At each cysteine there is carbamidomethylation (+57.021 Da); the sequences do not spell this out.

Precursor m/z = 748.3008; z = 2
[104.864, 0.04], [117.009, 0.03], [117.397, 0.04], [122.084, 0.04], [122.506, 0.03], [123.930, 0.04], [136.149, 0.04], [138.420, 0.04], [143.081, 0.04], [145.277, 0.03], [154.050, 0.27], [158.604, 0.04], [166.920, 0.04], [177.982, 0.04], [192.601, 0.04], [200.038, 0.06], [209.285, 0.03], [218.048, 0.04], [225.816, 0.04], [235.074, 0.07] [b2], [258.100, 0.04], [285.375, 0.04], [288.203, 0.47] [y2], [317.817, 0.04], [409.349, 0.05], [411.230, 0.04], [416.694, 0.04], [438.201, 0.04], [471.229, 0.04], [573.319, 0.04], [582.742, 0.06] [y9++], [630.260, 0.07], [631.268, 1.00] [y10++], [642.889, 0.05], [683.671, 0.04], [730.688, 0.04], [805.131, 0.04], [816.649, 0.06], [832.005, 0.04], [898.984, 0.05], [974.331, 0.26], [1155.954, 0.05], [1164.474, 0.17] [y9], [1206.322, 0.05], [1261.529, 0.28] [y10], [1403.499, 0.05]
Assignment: SM[Oxidation]PPQCSCEDIR, probability 0.90
Modifications: oxidation on M2
Explained intensity: 49%
Cleavages seen: 3 of 11
Precursor neutral mass: 1494.587 Da
Order not shown by the fragments: S1-M2, P4-D10, I11-R12

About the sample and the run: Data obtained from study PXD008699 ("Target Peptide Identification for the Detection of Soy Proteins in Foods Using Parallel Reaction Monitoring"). The sample analysed here came from Glycine max. Experimental condition: material: seed (soy ingredient); extract: Tris-HCl urea DTT PVPP buffer, tryptic digest. Digestion was done with trypsin. The measurements used Q Exactive as the mass spectrometer and HCD for fragmentation.